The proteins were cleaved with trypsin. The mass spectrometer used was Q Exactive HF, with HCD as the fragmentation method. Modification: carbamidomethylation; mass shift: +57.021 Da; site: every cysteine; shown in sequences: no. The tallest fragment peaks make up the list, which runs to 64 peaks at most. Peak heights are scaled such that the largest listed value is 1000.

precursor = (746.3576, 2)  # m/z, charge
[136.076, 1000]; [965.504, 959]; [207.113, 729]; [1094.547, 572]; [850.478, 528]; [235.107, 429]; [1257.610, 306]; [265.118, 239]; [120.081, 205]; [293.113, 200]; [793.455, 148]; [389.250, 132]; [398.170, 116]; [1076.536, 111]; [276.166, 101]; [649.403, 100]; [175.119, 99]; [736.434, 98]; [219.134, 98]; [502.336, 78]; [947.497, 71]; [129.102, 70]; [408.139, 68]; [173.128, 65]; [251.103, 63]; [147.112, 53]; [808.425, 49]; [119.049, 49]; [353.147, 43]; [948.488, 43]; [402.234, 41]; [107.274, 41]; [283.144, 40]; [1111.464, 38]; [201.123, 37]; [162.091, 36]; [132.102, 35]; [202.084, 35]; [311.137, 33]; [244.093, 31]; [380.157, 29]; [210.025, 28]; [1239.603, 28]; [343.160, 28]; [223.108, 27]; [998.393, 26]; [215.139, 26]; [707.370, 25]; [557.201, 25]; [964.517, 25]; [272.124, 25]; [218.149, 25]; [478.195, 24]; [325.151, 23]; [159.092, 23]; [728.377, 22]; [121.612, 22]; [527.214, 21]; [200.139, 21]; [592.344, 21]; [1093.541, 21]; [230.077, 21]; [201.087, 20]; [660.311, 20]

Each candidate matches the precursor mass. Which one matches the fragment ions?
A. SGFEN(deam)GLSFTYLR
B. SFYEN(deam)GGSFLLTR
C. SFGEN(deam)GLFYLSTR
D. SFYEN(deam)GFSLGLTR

B fits best.

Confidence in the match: secure, 99%
Fragment annotation: [(175.119, "y1"), (276.166, "y2"), (389.250, "y3"), (502.336, "y4"), (649.403, "y5"), (736.434, "y6"), (793.455, "y7"), (850.478, "y8"), (965.504, "y9"), (1094.547, "y10"), (1257.610, "y11"), (235.107, "b2"), (398.170, "b3"), (527.214, "b4"), (947.497, "y9-H2O"), (1076.536, "y10-H2O"), (1239.603, "y11-H2O"), (380.157, "b3-H2O"), (207.113, "a2"), (202.084, "int GGS"), (215.139, "int LT"), (230.077, "int N(deam)GG"), (265.118, "int YE-CO"), (283.144, "int FY-CO"), (293.113, "int YE"), (311.137, "int FY"), (408.139, "int YEN(deam)"), (120.081, "F immonium"), (136.076, "Y immonium")]